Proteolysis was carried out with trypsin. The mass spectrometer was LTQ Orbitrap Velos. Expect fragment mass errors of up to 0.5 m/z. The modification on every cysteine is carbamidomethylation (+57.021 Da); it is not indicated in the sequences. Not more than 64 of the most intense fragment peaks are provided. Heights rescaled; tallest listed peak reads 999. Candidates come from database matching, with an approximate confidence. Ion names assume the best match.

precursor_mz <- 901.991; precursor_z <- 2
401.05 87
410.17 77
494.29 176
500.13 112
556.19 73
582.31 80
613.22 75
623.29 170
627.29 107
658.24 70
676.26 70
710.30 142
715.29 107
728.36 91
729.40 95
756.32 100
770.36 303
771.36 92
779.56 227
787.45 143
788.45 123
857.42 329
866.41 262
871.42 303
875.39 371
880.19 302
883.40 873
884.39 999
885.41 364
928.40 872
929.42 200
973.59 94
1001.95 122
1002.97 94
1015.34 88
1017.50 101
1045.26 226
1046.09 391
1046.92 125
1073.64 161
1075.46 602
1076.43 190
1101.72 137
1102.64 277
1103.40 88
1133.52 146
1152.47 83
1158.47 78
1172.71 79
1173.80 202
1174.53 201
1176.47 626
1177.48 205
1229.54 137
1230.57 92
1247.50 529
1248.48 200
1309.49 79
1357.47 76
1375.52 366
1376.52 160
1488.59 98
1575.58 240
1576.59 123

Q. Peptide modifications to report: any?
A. Yes, it has a heavy SILAC label on R16.

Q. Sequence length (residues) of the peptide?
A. It contains 16 residues.

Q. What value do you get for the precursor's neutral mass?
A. Taking the proton mass 1.00728 off the m/z and then multiplying by 2 gives 1801.967 Da.

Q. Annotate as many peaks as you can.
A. y4 (494.29), y5 (623.29), y6 (770.36), y7 (871.42), y8 (928.40), y9 (1075.46), y10 (1176.47), y11 (1247.50), y12 (1375.52), y13 (1488.59), y14 (1575.58), b5 (556.19), b6 (627.29), b7 (728.36), b8 (875.39), b12 (1309.49), y10-H2O (1158.47), y11-H2O (1229.54), y12-H2O (1357.47), b4-H2O (410.17), b7-H2O (710.30), b8-H2O (857.42), b10-H2O (1015.34), a11 (1152.47), y6 isotope (771.36), y8 isotope (929.42), y9 isotope (1076.43), y10 isotope (1177.48), y11 isotope (1248.48), y12 isotope (1376.52), y14 isotope (1576.59)

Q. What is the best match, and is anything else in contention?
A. VQSLQATFGTFESILR[+6.0201] [secure]